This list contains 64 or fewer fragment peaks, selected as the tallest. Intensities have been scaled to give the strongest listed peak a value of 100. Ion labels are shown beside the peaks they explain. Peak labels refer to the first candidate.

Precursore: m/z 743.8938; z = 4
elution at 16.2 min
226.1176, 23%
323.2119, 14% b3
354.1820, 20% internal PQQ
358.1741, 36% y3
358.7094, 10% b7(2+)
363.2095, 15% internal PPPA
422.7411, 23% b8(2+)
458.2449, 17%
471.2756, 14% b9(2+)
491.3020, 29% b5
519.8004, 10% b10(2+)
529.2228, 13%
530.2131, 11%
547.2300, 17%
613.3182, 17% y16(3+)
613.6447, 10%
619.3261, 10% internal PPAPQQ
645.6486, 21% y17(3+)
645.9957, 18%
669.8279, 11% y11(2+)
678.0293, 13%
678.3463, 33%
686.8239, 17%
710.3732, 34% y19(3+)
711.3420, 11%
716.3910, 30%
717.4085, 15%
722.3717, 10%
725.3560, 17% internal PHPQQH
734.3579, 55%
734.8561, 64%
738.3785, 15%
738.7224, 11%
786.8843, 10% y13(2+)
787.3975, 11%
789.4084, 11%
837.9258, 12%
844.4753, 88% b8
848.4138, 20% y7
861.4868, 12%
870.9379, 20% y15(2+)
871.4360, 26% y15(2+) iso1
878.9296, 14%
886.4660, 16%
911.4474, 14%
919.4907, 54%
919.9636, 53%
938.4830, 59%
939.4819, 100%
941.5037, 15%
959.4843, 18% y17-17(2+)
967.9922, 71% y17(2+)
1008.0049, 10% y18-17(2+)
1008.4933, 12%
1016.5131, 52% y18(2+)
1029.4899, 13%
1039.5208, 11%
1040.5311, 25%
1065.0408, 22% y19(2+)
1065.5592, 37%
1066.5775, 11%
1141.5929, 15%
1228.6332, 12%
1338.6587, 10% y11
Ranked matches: {"KPPPAPQQPPPPPAPHPQQHPQQHPQN": "90%"}
Elemental formula: C134H198N42O36
Theoretical neutral mass: 2971.4954 Da
Mass error: +17.0 ppm
Share of listed intensity explained: 41%
Bond coverage: 12 of 26
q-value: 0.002
From protein: Cytoskeleton-associated protein 4 (CKAP4, Q07065)
Protein positions: 35-61
Cleavage: one end was not made by the enzyme
Residues the ladder does not order: K1-P3, P4-A5, P6-Q7, P13-A14, P15-H16, P17-H20, P21-H24, P25-N27

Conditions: Sample: Homo sapiens. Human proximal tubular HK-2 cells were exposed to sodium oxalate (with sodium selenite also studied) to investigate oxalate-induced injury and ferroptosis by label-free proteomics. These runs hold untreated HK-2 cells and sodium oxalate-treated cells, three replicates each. The sample: strain: HK-2; material: cells; treatment: sodium oxalate. The digesting enzyme was trypsin. Mass spectrometer Q Exactive, fragmentation HCD.